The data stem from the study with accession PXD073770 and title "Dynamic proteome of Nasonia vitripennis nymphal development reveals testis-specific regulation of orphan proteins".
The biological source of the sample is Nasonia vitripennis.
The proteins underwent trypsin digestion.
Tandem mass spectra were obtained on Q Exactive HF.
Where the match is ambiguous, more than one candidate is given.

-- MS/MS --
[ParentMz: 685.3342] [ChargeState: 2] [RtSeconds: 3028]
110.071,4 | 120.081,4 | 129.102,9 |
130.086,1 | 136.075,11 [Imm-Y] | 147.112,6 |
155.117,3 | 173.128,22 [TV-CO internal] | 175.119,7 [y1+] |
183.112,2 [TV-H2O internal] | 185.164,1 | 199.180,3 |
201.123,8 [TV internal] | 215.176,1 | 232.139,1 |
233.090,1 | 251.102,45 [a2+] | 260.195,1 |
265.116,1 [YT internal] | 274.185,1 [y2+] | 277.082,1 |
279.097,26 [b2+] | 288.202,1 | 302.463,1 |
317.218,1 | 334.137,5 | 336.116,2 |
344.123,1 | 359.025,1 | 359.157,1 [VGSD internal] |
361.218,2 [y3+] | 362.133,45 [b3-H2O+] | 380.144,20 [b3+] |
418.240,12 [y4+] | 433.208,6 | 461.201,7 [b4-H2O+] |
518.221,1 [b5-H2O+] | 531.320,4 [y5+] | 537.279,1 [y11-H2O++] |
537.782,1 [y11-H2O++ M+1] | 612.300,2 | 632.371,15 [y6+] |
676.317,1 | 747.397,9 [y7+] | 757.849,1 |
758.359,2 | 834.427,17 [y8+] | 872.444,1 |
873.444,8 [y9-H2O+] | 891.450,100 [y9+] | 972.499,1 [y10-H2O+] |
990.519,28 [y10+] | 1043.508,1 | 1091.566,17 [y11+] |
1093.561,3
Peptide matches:
#1 DYTVGSDTIGSVR - 0.99
Mods: none
Error: +1.3 ppm
Explained intensity: 86%
Protein: N-acetyl-D-glucosamine kinase (100122843, A0A7M7LJR5)
Protein positions: 121-133
Organism: Nasonia vitripennis
Observed mass: 1368.654 Da